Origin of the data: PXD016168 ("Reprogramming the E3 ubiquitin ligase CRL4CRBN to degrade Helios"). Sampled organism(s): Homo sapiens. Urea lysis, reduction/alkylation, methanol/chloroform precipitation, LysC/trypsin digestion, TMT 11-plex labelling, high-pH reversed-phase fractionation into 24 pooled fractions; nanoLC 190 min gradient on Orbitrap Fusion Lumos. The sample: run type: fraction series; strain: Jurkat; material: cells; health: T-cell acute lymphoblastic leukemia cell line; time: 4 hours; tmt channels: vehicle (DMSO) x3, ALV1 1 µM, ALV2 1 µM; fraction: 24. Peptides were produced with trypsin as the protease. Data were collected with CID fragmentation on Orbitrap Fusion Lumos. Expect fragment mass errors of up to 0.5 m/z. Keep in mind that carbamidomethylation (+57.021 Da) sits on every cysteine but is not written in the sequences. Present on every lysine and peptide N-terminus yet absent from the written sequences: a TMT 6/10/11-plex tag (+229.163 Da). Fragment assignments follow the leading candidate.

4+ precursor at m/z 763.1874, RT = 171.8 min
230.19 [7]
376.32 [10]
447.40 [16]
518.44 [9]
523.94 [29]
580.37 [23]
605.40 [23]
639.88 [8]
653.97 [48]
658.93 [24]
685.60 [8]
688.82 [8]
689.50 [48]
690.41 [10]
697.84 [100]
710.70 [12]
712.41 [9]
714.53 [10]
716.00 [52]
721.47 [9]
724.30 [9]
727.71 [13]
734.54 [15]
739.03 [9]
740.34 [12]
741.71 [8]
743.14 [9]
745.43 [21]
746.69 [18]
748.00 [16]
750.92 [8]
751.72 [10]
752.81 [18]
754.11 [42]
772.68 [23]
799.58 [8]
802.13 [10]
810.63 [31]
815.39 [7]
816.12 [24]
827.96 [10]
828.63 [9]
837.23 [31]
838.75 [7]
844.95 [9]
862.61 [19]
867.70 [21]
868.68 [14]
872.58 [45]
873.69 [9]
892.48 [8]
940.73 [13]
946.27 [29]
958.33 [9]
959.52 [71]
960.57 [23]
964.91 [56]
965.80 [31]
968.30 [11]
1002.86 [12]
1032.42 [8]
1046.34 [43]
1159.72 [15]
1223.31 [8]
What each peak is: 376.32 = y1; 447.40 = y2; 518.44 = y3; 523.94 = b7(2+); 580.37 = b8(2+); 605.40 = y4; 653.97 = b9(2+); 658.93 = y8(2+); 689.50 = b10(2+); 697.84 = b14(3+); 716.00 = y9(2+); 734.54 = y5; 754.11 = b11(2+); 772.68 = y10(2+); 810.63 = b12(2+); 816.12 = b17(3+); 837.23 = y11(2+); 838.75 = b18-H2O(3+); 862.61 = y6; 867.70 = b13(2+); 872.58 = y12(2+); 946.27 = y13(2+); 959.52 = y7; 960.57 = y7 isotope; 1002.86 = y14(2+); 1046.34 = b14(2+); 1159.72 = b8; 1223.31 = b17(2+)
Sequence: FRPLSSELFAELNKPQESAAK, 99%
Theoretical neutral mass: 3048.7217 Da
Precursor mass error: -0.4 ppm
Bond coverage: 14 of 20
Organism: Homo sapiens